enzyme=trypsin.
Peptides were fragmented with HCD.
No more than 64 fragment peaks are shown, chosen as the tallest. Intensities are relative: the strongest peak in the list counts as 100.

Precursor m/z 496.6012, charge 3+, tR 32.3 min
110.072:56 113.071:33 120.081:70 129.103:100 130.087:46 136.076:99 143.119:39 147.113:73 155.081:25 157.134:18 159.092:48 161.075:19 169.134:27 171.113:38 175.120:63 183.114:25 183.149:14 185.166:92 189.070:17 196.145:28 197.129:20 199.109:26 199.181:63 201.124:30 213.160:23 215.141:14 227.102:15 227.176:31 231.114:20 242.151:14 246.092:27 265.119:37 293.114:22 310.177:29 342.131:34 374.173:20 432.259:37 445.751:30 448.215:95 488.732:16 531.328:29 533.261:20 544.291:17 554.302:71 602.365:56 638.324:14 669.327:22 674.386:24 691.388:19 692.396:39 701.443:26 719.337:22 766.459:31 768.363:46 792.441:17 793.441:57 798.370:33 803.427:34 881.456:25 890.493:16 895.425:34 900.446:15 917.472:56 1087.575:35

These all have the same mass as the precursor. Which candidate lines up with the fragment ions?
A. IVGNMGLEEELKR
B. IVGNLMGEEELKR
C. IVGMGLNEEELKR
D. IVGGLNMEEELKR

C, peptide IVGMGLNEEELKR. The number of matched b and y ions is 5 for A, 5 for B, 8 for C and 5 for D.

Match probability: 0.99
Assigned peaks:
a2+ 185.166
y1+ 175.120
y7+ 917.472
y9+ 1087.575
y6+ 803.427
y5+ 674.386
b2+ 213.160
y9++ 544.291
y7-NH3+ 900.446
y11++ 638.324